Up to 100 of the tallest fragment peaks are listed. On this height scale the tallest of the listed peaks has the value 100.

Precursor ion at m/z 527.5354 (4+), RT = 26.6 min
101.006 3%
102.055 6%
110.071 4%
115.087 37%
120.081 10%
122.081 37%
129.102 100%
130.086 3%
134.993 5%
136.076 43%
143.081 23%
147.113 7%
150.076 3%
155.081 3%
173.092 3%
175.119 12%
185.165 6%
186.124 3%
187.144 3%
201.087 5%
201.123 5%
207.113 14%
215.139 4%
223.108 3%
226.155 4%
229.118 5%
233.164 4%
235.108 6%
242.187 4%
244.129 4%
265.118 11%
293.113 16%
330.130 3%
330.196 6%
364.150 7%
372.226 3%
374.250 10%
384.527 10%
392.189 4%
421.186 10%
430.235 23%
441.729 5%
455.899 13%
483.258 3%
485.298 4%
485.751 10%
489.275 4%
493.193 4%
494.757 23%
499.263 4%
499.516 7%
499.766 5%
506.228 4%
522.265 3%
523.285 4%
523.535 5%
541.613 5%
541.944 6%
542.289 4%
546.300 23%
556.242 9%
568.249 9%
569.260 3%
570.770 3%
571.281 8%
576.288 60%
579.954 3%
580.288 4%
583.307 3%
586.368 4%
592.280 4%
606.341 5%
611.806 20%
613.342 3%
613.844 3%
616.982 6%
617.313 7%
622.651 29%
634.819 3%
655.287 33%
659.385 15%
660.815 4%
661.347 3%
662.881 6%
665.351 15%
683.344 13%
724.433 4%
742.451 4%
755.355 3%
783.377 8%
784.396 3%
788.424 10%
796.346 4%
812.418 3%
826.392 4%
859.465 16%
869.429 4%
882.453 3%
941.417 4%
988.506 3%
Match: IKKDKEPKEEVKSFMDR - 99%
Elemental formula: C92H155N25O29S | Theoretical neutral mass: 2106.1143 Da | Error: -0.9 ppm | Share of listed intensity explained: 27% | Cleavages seen: 13 of 16 | Protein match: Caldesmon (CALD1, Q05682) | Taxon: Homo sapiens | Precursor neutral mass: 2106.112 Da | Stretches of unproven order: K5-E6, M15-D16
Annotation:
| m/z | ion |
|---|---|
| 655.287 | y5 |
| 622.651 | y15 3+ |
| 665.351 | y16 3+ |
| 455.899 | y11 3+ |
| 683.344 | y11 2+ |
| 175.119 | y1 |
| 421.186 | y3 |
| 120.081 | immonium F |
| 568.249 | y4 |
| 783.377 | y6 |
| 499.516 | y16 4+ isotope |
| 541.944 | y13 3+ isotope |
| 662.881 | b11 2+ |
| 102.055 | immonium E |
| 441.729 | y7 2+ |
| 499.766 | y16 4+ 2nd isotope |
| 541.613 | y13 3+ |
| 523.535 | p-NH3 4+ isotope |
| 523.285 | p-NH3 4+ |
| 499.263 | y16 4+ |
| 742.451 | b6 |
| 580.288 | y14 3+ isotope |
| 869.429 | y14 2+ |
| 724.433 | b6-H2O |
| 242.187 | b2 |
| 988.506 | y16-H2O 2+ |
| 583.307 | int(PKEEV) |
| 613.844 | b10 2+ isotope |
| 372.226 | int(KKD) |
| 570.770 | y9 2+ |
| 882.453 | y7 |
| 634.819 | y10 2+ |
| 613.342 | b10 2+ |
| 579.954 | y14 3+ |

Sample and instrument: The biological material was derived from Homo sapiens. Experimental condition: run type: fraction series; material: ureter tissue; clinical group: healthy; extract: whole tissue protein extract, OFFGel isoelectric focusing prefractionation, tryptic digest; method: Q Exactive, 120 min reversed-phase gradient, DDA; fraction: OFFGel fraction 7. The protease used was trypsin. Precursor fragmentation: HCD.